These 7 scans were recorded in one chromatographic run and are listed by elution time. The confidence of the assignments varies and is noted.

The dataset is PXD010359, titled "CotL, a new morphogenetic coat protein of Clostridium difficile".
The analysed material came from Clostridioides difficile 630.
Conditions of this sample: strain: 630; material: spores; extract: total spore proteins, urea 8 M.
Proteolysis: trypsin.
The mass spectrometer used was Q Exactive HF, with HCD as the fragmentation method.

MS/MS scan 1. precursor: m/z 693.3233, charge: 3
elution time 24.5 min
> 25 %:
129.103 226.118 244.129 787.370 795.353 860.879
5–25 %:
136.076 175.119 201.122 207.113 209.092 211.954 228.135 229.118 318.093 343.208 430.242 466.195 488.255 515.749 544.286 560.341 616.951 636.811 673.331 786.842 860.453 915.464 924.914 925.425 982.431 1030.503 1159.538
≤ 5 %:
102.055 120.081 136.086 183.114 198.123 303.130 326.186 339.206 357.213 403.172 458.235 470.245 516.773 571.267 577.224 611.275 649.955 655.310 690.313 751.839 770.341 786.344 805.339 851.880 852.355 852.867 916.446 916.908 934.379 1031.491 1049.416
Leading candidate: IDKMSDDIEDKNENSPAR via the M+1 peak
Match probability: 99%
Other candidates: -
Elemental formula: C83H137N25O35S; Calculated monoisotopic mass: 2075.9430 Da; Share of listed intensity explained: 62%; Order not fixed by the main ion series: P16-A17
Fragment matches: {"175.119": "y1+", "343.208": "y3+", "430.242": "y4+", "544.286": "y5+", "673.331": "y6+", "787.370": "y7+", "915.464": "y8+", "458.235": "y8++", "1030.503": "y9+", "515.749": "y9++", "1159.538": "y10+", "636.811": "y11++", "751.839": "y13++", "795.353": "y14++", "860.879": "y15++", "924.914": "y16++", "616.951": "y16+++", "982.431": "y17++", "229.118": "b2+", "357.213": "b3+", "488.255": "b4+", "690.313": "b6+", "805.339": "b7+", "403.172": "b7++", "326.186": "y3-NH3+", "207.113": "y4-NH3++", "655.310": "y6-H2O+", "770.341": "y7-NH3+", "571.267": "y10-H2O++", "786.344": "y14-H2O++", "786.842": "y14-NH3++", "851.880": "y15-H2O++", "852.355": "y15-NH3++", "339.206": "b3-H2O+", "470.245": "b4-H2O+", "201.122": "a2+", "244.129": "int. DK", "318.093": "int. SDD", "102.055": "immonium E"}

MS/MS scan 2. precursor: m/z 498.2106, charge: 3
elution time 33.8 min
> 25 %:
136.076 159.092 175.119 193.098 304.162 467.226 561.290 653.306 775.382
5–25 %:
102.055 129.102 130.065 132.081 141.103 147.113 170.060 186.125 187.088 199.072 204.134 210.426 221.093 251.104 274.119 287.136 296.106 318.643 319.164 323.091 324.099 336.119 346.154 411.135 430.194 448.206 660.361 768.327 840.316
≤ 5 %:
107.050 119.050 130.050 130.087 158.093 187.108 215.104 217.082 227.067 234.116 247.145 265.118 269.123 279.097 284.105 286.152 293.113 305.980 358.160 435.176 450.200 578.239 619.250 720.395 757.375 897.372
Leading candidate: (cam)-KC(cam)YSEDWYER
Match probability: 50%
Other candidates: K(cam)C(cam)YSEDWYER - 40%
Too few site-determining ions to place the modification firmly.
Fragment matches under the best match: {"175.119": "y1+", "304.162": "y2+", "467.226": "y3+", "234.116": "y3++", "653.306": "y4+", "768.327": "y5+", "897.372": "y6+", "186.125": "b1+", "346.154": "b2+", "840.316": "b6+", "158.093": "y1-NH3+", "286.152": "y2-H2O+", "287.136": "y2-NH3+", "450.200": "y3-NH3+", "318.643": "y4-NH3++", "578.239": "b4-H2O+", "199.072": "int. SE-H2O", "217.082": "int. SE", "251.104": "int. YS", "265.118": "int. YE-CO", "293.113": "int. YE", "411.135": "int. C(cam)YS", "102.055": "immonium E", "136.076": "immonium Y", "159.092": "immonium W"}

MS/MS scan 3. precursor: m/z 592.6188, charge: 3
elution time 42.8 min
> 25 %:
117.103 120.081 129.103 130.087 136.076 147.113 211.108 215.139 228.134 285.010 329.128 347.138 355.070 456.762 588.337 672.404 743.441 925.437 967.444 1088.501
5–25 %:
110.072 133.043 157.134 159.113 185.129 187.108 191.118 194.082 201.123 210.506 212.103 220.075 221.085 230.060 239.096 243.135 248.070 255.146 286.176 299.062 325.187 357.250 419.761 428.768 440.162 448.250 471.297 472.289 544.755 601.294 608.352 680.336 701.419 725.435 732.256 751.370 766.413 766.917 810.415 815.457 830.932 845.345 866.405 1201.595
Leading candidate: VQC(cam)SVIYDSDHNPIK via the M+1 peak
Match probability: 99%
Other candidates: -
Elemental formula: C76H119N21O26S; Calculated monoisotopic mass: 1773.8356 Da; Share of listed intensity explained: 37%; Order not fixed by the main ion series: V1-Q2, C3-V5, S9-D10, P13-I14
Fragment matches: {"147.113": "y1+", "357.250": "y3+", "471.297": "y4+", "608.352": "y5+", "810.415": "y7+", "925.437": "y8+", "1088.501": "y9+", "544.755": "y9++", "1201.595": "y10+", "601.294": "y10++", "228.134": "b2+", "129.103": "y1-H2O+", "130.087": "y1-NH3+", "211.108": "b2-NH3+", "325.187": "int. NPI", "329.128": "int. C(cam)SV-H2O", "347.138": "int. C(cam)SV", "110.072": "immonium H", "133.043": "immonium C(cam)", "136.076": "immonium Y"}

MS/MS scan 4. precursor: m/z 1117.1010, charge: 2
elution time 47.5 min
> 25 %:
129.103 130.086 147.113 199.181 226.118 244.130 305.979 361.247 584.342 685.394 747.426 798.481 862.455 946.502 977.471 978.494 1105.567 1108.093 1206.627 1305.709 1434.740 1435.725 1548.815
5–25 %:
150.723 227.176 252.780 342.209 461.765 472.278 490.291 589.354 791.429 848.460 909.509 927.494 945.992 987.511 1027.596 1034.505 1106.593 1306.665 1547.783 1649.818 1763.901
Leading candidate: LIDKNTIEVTKDDGTVETIK via the M+1 peak
Match probability: 99%
Other candidates: -
Elemental formula: C96H166N24O36; Calculated monoisotopic mass: 2231.1897 Da; Share of listed intensity explained: 74%; Order not fixed by the main ion series: K4-N5, G14-T15, T18-I19
Fragment matches: {"147.113": "y1+", "361.247": "y3+", "490.291": "y4+", "589.354": "y5+", "747.426": "y7+", "862.455": "y8+", "977.471": "y9+", "1105.567": "y10+", "1206.627": "y11+", "1305.709": "y12+", "1434.740": "y13+", "945.992": "y17++", "227.176": "b2+", "342.209": "b3+", "584.342": "b5+", "685.394": "b6+", "798.481": "b7+", "129.103": "y1-H2O+", "130.086": "y1-NH3+", "472.278": "y4-H2O+", "909.509": "b8-H2O+", "927.494": "b17-H2O++", "978.494": "b18-NH3++", "199.181": "a2+", "1108.093": "p-NH3++", "244.130": "int. DK", "946.502": "y17++ 13C"}

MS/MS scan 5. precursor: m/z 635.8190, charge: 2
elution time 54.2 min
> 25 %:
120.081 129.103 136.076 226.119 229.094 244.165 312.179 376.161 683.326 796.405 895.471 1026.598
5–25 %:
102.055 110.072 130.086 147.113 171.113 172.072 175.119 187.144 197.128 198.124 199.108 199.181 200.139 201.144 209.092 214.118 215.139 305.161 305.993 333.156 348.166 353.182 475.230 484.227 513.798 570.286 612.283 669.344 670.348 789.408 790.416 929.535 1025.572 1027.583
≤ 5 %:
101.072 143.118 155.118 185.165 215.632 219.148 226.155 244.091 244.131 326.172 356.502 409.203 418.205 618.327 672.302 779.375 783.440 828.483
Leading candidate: (carb)-AGGFVLAQGDHR
Match probability: 85%
Other candidates: anything else - 15%
Elemental formula: C54H83N19O17; Calculated monoisotopic mass: 1269.6214 Da; Share of listed intensity explained: 53%; Order not fixed by the main ion series: A1-G2, G9-D10
Fragment matches: {"175.119": "y1+", "312.179": "y2+", "484.227": "y4+", "612.283": "y5+", "683.326": "y6+", "796.405": "y7+", "895.471": "y8+", "172.072": "b2+", "229.094": "b3+", "376.161": "b4+", "475.230": "b5+", "333.156": "y6-H2O++", "779.375": "y7-NH3+", "570.286": "y11-NH3++", "348.166": "a4+", "101.072": "immonium Q", "110.072": "immonium H", "120.081": "immonium F"}

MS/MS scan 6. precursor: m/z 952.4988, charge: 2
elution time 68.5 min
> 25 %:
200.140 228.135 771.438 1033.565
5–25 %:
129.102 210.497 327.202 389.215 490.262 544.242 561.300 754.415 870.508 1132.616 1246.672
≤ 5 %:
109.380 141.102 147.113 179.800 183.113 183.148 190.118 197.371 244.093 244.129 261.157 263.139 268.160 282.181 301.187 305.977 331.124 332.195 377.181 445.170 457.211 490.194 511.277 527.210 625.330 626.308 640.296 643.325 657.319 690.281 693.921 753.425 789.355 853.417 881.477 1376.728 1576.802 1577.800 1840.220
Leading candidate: NIVSNENVYVPLATGANK via the M+1 peak
Match probability: 99%
Other candidates: -
Elemental formula: C83H135N23O28; Calculated monoisotopic mass: 1901.9847 Da; Share of listed intensity explained: 83%; Order not fixed by the main ion series: N1-I2, S4-E6, N7-V8, P11-L12
Fragment matches: {"147.113": "y1+", "261.157": "y2+", "332.195": "y3+", "389.215": "y4+", "490.262": "y5+", "561.300": "y6+", "771.438": "y8+", "870.508": "y9+", "1033.565": "y10+", "1246.672": "y12+", "1576.802": "y15+", "228.135": "b2+", "327.202": "b3+", "657.319": "b6+", "129.102": "y1-H2O+", "244.129": "y2-NH3+", "753.425": "y8-H2O+", "754.415": "y8-NH3+", "640.296": "b6-NH3+", "853.417": "b8-NH3+", "200.140": "a2+", "244.093": "int. NE", "263.139": "int. VY", "282.181": "int. PLA", "331.124": "int. SNE", "377.181": "int. NVY", "445.170": "int. SNEN", "1577.800": "y15+ 13C"}

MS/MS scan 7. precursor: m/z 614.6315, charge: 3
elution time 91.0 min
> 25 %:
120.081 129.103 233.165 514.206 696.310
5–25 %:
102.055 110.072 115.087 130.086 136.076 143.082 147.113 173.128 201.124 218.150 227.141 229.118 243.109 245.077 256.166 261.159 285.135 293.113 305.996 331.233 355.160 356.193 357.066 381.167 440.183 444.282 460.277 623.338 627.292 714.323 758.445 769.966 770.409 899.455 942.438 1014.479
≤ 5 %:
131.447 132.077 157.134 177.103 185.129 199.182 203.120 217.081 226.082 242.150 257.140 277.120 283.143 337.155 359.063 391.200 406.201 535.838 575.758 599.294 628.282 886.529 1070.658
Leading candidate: HFNDLSLDEFYEIAK via the M+1 peak
Match probability: 99%
Other candidates: -
Elemental formula: C85H121N19O27; Calculated monoisotopic mass: 1839.8679 Da; Share of listed intensity explained: 64%; Order not fixed by the main ion series: H1-F2, N3-D4
Fragment matches: {"147.113": "y1+", "218.150": "y2+", "331.233": "y3+", "460.277": "y4+", "623.338": "y5+", "770.409": "y6+", "899.455": "y7+", "1014.479": "y8+", "285.135": "b2+", "514.206": "b4+", "627.292": "b5+", "714.323": "b6+", "942.438": "b8+", "129.103": "y1-H2O+", "130.086": "y1-NH3+", "201.124": "y2-NH3+", "599.294": "y10-NH3++", "381.167": "b3-H2O+", "696.310": "b6-H2O+", "257.140": "a2+", "157.134": "int. IA-CO", "185.129": "int. IA", "217.081": "int. DE-CO", "229.118": "int. DL", "245.077": "int. DE", "277.120": "int. EF", "293.113": "int. YE", "440.183": "int. EFY", "102.055": "immonium E", "110.072": "immonium H", "120.081": "immonium F", "136.076": "immonium Y"}